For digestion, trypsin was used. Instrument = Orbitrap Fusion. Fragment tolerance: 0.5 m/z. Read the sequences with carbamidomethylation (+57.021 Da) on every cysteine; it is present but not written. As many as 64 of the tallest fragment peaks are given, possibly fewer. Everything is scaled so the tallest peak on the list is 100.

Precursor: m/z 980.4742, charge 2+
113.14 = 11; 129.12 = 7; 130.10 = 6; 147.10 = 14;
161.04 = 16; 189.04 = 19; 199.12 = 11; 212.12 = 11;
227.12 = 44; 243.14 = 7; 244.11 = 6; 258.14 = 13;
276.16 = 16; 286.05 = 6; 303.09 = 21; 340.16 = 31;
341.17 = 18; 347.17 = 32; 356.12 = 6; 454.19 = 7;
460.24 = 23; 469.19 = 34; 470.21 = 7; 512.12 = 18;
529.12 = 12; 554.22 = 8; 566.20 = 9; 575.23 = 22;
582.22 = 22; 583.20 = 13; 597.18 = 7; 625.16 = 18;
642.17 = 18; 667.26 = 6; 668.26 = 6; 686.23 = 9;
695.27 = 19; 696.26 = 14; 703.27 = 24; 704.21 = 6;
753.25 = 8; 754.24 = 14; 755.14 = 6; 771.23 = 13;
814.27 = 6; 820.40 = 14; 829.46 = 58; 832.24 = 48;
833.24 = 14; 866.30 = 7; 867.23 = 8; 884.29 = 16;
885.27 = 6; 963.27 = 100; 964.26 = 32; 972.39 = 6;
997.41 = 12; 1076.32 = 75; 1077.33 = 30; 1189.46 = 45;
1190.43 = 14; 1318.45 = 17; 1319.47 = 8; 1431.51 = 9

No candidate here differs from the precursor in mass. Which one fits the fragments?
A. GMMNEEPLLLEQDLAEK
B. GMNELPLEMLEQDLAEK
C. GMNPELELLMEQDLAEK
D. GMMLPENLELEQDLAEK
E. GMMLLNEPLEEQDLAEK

Option: C; peptide: GMNPELELLMEQDLAEK. Matches among the b and y ions: 8 for A, 15 for B, 20 for C, 8 for D and 8 for E.

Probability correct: 0.99
Annotation: 129.12 (y1-H2O), 147.10 (y1), 161.04 (a2), 189.04 (b2), 258.14 (y2-H2O), 276.16 (y2), 286.05 (b3-NH3), 303.09 (b3), 347.17 (y3), 460.24 (y4), 512.12 (b5-NH3), 529.12 (b5), 575.23 (y5), 625.16 (b6-NH3), 642.17 (b6), 686.23 (y6-NH3), 703.27 (y6), 704.21 (y6 iso1), 753.25 (b7-H2O), 754.24 (b7-NH3), 755.14 (b7-NH3 iso1), 771.23 (b7), 814.27 (y7-H2O), 820.40 (y14-H2O^2), 829.46 (y14^2), 832.24 (y7), 833.24 (y7 iso1), 866.30 (b8-H2O), 867.23 (b8-NH3), 884.29 (b8), 885.27 (b8 iso1), 963.27 (y8), 964.26 (y8 iso1), 997.41 (b9), 1076.32 (y9), 1077.33 (y9 iso1), 1189.46 (y10), 1190.43 (y10 iso1), 1318.45 (y11), 1319.47 (y11 iso1), 1431.51 (y12)